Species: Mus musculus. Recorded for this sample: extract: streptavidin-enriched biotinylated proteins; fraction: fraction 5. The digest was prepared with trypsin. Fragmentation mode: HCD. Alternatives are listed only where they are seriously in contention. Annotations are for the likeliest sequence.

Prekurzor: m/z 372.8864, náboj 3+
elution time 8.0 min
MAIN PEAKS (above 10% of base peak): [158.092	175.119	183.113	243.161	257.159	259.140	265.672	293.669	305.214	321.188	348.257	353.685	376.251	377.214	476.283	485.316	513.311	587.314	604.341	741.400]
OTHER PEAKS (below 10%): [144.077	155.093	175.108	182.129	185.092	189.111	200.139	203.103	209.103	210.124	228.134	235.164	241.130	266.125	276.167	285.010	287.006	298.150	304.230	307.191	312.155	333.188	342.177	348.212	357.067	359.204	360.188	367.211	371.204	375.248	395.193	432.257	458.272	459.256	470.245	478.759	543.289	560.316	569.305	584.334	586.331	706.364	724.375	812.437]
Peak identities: 376.251 (b1) | 476.283 (y4) | 377.214 (y3) | 604.341 (y5) | 513.311 (b2) | 175.119 (y1) | 348.257 (a1) | 587.314 (y5-NH3) | 321.188 (b3++) | 485.316 (a2) | 257.159 (b2++) | 259.140 (y2-NH3) | 293.669 (y5-H2O++) | 305.214 (cleaved tag) | 158.092 (y1-NH3) | 741.400 (y6) | 367.211 (p-NH3+++) | 276.167 (y2) | 371.204 (y6++) | 586.331 (y5-H2O) | 360.188 (y3-NH3) | 200.139 (internal-QV-CO) | 203.103 (internal-TT) | 266.125 (internal-HQ) | 458.272 (y4-H2O) | 175.108 (internal-TT-CO) | 459.256 (y4-NH3) | 228.134 (internal-QV) | 185.092 (internal-TT-H2O) | 189.111 (y3++) | 359.204 (y3-H2O) | 724.375 (y6-NH3)
Match: (tmtpro)-AHQVTTR (confident, 99%)
Mass error: +0.2 ppm
Share of listed intensity explained: 77%
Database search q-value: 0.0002
From protein: Dynamin-like GTPase OPA1, mitochondrial (Opa1, P58281)
Protein's organism: Mus musculus
Measured neutral mass: 1115.637 Da
Stretches of unproven order: none